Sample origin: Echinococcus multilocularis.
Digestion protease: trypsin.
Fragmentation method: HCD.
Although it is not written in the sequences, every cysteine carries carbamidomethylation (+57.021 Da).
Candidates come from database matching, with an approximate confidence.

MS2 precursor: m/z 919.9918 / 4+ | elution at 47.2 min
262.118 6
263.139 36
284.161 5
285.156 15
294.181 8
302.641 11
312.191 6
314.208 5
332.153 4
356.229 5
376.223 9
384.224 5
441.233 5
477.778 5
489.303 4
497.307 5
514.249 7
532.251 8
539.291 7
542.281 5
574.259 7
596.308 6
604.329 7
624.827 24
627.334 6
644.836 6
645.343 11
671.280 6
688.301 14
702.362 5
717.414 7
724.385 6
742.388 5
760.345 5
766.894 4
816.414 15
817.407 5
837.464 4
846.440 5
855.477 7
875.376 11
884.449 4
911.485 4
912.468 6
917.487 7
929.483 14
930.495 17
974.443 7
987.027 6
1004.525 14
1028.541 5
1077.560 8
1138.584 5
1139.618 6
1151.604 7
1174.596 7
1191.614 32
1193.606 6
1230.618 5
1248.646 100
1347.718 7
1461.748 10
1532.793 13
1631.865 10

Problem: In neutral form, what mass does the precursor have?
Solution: Neutral mass: 3675.938 Da; formula: (m/z − 1.00728) × 4.

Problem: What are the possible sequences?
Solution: VYLKPQSNFNPITETSLIVANVPFSAEIDDVKK
Conf.: 0.99

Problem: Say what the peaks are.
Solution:
- 262.12: int NF
- 263.14: b2
- 285.16: int VAN
- 294.18: int PIT-H2O
- 312.19: int PIT
- 314.21: int SLI
- 376.22: b3
- 384.22: int VANV
- 441.23: int PITE
- 489.30: y4
- 539.29: b9 2+
- 542.28: int PITET
- 574.26: int PQSNF
- 596.31: b10 2+
- 604.33: y5
- 624.83: y11 2+
- 644.84: b11 2+
- 688.30: int PQSNFN
- 717.41: y6
- 766.89: y14 2+
- 816.41: b14 2+
- 846.44: y7
- 917.49: y8
- 930.50: b8
- 1004.53: y9
- 1077.56: b9
- 1138.58: y21 2+
- 1151.60: y10
- 1174.60: b10-NH3
- 1191.61: b10
- 1230.62: y11-H2O
- 1248.65: y11
- 1347.72: y12
- 1461.75: y13
- 1532.79: y14
- 1631.87: b14

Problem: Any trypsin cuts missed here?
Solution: 1 found, after K32.